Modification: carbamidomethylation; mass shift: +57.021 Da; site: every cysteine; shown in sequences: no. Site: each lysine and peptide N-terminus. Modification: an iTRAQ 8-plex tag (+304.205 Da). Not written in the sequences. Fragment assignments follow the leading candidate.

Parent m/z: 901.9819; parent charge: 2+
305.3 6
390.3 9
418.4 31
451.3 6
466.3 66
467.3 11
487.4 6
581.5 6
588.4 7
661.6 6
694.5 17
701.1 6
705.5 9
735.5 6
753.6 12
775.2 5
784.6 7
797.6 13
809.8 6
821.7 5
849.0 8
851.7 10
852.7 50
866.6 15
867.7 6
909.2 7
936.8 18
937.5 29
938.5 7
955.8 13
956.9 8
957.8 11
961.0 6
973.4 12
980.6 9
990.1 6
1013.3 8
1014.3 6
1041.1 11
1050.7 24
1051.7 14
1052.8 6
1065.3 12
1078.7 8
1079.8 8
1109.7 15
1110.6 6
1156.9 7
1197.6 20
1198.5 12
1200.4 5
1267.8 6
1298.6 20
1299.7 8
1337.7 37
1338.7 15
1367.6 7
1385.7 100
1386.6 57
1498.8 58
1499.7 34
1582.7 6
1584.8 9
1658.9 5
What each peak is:
- y4, 466.3
- y5, 581.5
- y6, 694.5
- y8, 937.5
- y9, 1050.7
- y10, 1197.6
- y11, 1298.6
- y12, 1385.7
- b1, 418.4
- b4, 753.6
- b5, 866.6
- b6, 980.6
- b7, 1109.7
- b9, 1337.7
- y2-NH3, 305.3
- y12-H2O, 1367.6
- b2-H2O, 487.4
- b3-H2O, 588.4
- b4-H2O, 735.5
- a1, 390.3
- y4 isotope, 467.3
- b5 isotope, 867.7
- y8 isotope, 938.5
- y9 isotope, 1051.7
- b7 isotope, 1110.6
- y10 isotope, 1198.5
- y11 isotope, 1299.7
- b9 isotope, 1338.7
- y12 isotope, 1386.6
Interpretation: ISTFINELDSGFR, 0.99
Modifications: only the fixed ones; Calculated monoisotopic mass: 1801.9517 Da; Mass error: -1.4 ppm; Share of listed intensity explained: 59%; Bond coverage: 9 of 12; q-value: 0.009; Precursor neutral mass: 1801.949 Da; Specificity: one end was not made by the enzyme

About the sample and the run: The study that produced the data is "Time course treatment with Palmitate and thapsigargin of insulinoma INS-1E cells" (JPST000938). The sample was obtained from Rattus rattus. Sample conditions: material: INS-1E insulinoma cells; strain: INS-1E. Enzyme: trypsin. The mass spectrometer used was LTQ Orbitrap Velos, with CID as the fragmentation method. Low-resolution MS/MS; allow 0.5 m/z on fragment masses.